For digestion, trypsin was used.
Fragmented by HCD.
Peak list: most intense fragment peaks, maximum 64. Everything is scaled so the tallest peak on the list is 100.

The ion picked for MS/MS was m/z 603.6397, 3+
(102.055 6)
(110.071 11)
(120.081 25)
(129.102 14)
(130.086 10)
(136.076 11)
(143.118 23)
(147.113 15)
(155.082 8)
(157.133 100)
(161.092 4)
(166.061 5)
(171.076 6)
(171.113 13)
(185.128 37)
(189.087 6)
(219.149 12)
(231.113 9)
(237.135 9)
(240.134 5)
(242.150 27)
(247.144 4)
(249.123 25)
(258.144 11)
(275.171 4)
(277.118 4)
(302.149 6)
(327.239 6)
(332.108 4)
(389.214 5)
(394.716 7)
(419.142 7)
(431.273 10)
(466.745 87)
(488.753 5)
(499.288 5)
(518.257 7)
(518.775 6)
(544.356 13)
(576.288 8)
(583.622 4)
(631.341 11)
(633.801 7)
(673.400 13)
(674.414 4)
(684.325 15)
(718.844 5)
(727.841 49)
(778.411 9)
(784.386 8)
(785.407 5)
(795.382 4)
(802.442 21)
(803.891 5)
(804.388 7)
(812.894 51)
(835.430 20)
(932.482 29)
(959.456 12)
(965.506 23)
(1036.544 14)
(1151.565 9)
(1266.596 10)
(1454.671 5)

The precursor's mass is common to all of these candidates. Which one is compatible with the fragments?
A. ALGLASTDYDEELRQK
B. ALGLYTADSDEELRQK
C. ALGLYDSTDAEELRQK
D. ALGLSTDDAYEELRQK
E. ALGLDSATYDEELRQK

Option: D; peptide: ALGLSTDDAYEELRQK. b and y ions with a match: 12 for A, 12 for B, 12 for C, 20 for D and 12 for E.

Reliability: 99%
Identified fragments:
102.06 → immonium E
129.10 → y1-H2O
130.09 → y1-NH3
136.08 → immonium Y
143.12 → internal-LG-CO
147.11 → y1
157.13 → a2
161.09 → internal-ST-CO
171.08 → internal-ST-H2O
171.11 → internal-LG
185.13 → b2
189.09 → internal-ST
242.15 → b3
258.14 → y2-NH3
275.17 → y2
332.11 → internal-TDD
419.14 → internal-STDD
431.27 → y3
518.78 → y8++
544.36 → y4
576.29 → y9++
633.80 → y10++
673.40 → y5
684.33 → y11++
727.84 → y12++
784.39 → y13++
802.44 → y6
803.89 → y14-H2O++
804.39 → y14-NH3++
812.89 → y14++
965.51 → y7
1036.54 → y8
1151.57 → y9
1266.60 → y10
1454.67 → y12